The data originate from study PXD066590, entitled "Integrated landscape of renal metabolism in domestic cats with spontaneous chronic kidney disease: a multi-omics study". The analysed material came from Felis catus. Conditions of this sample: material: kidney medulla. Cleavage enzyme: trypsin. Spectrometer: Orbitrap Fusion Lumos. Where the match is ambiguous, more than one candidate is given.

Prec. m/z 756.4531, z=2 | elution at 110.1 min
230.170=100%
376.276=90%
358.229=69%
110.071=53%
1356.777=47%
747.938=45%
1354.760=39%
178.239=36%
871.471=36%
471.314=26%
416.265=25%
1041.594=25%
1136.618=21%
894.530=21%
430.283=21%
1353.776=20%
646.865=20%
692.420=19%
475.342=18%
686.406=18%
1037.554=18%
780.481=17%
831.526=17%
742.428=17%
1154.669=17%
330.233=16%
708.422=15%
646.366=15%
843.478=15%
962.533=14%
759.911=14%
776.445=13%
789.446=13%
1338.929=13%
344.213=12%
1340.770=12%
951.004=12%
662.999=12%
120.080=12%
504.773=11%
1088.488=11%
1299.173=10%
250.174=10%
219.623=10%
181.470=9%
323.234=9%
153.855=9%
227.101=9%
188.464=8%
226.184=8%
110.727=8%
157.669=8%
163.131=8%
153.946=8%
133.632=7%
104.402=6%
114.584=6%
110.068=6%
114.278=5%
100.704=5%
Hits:
1) [+229.1629]-QIFNGTFVK[+229.1629], probability 99%
Elemental formula: C66[13C]8H116N14[15N]2O17; Calculated mass: 1510.8913 Da; Explained intensity: 43%; Backbone bonds with an ion: 7 of 8; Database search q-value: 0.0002; Order not shown by the fragments: T6-F7
Peak annotations: imm(F) 120.080 | whole tag 230.170 | a(1) 330.233 | b(1) 358.229 | y(1) 376.276 | b(2) 471.314 | y(2) 475.342 | prec-NH3 2+ 747.938 | y(5) 780.481 | b(5) 789.446 | y(6) 894.530 | b(7) 1037.554 | y(7) 1041.594 | b(8) 1136.618 | y(8) 1154.669